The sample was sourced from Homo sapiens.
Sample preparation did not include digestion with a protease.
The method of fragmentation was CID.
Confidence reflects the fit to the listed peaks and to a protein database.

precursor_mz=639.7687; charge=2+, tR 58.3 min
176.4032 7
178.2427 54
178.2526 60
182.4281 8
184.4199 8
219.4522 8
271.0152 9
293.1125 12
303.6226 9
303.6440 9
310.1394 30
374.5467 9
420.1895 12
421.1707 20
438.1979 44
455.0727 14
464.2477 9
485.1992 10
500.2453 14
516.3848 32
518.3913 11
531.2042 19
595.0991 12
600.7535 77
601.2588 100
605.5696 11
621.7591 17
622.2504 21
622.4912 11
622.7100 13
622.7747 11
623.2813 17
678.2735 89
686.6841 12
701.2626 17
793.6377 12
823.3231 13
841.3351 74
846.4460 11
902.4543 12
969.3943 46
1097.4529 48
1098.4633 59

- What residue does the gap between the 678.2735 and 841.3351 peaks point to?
  Observed difference: 163.0616. Matching residue: tyrosine (Y). Residue mass: 163.0633.

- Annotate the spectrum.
  y_2-NH3 293.1125 | y_2 310.1394 | y_3-H2O 420.1895 | y_3-NH3 421.1707 | y_3 438.1979 | b_5 531.2042 | y_4 601.2588 | b_6 678.2735 | b_7-H2O 823.3231 | b_7 841.3351 | b_8 969.3943 | b_9 1097.4529 | b_9 13C 1098.4633

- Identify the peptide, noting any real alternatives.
    QTDADFYQQY, probability 99%